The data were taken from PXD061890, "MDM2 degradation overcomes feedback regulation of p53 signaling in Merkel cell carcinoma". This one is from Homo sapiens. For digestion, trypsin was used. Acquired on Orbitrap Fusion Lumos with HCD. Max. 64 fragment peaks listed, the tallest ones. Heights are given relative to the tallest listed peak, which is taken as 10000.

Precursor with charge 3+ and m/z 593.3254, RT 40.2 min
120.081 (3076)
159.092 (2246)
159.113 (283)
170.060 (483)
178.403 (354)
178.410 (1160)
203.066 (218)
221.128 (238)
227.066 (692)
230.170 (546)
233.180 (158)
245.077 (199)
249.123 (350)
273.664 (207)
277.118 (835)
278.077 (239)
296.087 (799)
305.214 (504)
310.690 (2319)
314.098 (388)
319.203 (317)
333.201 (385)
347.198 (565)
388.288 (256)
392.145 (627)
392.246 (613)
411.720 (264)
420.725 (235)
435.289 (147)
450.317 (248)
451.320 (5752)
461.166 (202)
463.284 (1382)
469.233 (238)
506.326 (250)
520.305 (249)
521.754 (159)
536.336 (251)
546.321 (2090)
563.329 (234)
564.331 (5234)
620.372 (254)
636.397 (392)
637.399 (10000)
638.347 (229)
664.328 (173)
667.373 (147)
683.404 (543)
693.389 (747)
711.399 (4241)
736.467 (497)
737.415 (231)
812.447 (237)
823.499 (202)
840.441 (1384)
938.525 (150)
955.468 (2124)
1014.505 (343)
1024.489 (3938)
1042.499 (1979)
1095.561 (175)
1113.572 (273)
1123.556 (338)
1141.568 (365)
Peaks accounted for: 120.081 is imm(F) | 159.092 is imm(W) | 203.066 is int DS | 221.128 is int TF-CO | 227.066 is int ED-H2O | 245.077 is int ED | 249.123 is int TF | 277.118 is int FE | 305.214 is intact tag | 310.690 is y2-NH3++ | 319.203 is y2++ | 392.145 is int FED | 392.246 is b1+ | 435.289 is a2+ | 451.320 is y1+ | 463.284 is b2+ | 536.336 is a3+ | 546.321 is b3-H2O+ | 564.331 is b3+ | 620.372 is y2-NH3+ | 637.399 is y2+ | 683.404 is a4+ | 693.389 is b4-H2O+ | 711.399 is b4+ | 736.467 is y3+ | 812.447 is a5+ | 823.499 is y4+ | 840.441 is b5+ | 938.525 is y5+ | 955.468 is b6+ | 1014.505 is a7+ | 1024.489 is b7-H2O+ | 1042.499 is b7+ | 1113.572 is a8+ | 1123.556 is b8-H2O+ | 1141.568 is b8+
Top candidate: (tmtpro)-SATFEDSVWK(tmtpro)
Certainty: very strong
Calculated mass: 1776.9543 Da | Peptide ends: one end was not made by the enzyme